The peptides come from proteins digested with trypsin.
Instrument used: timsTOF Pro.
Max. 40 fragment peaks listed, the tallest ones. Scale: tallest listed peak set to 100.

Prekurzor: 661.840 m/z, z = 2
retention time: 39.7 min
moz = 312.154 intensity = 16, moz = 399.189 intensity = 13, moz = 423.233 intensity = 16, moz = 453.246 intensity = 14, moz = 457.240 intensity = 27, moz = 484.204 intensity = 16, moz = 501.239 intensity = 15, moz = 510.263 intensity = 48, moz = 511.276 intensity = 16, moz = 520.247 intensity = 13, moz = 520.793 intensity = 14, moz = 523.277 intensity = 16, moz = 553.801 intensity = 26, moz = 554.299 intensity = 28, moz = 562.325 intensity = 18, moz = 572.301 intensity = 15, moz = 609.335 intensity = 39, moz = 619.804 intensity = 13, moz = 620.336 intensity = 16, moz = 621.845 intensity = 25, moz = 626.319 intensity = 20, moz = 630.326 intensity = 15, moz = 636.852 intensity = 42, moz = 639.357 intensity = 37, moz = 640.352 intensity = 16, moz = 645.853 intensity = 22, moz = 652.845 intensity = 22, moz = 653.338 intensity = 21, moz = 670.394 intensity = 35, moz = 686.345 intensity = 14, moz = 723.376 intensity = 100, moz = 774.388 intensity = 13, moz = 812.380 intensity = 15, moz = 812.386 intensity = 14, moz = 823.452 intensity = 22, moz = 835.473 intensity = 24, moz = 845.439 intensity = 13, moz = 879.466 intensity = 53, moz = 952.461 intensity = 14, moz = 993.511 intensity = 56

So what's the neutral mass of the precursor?
Neutral mass: 1321.665 Da; formula: (m/z − 1.00728) × 2.

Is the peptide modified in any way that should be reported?
No, none to report.

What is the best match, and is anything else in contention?
1. DTLNGVNVSFTR | 99%

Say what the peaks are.
mz,ion
423.233,y3
510.263,y4
609.335,y5
723.376,y6
879.466,y8
993.511,y9
553.801,y10^2+
312.154,b3-H2O
484.204,b5-NH3
554.299,y10^2+ 13C

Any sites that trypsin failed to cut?
It has none.

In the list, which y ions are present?
y3, y4, y5, y6, y8, y9 and y10.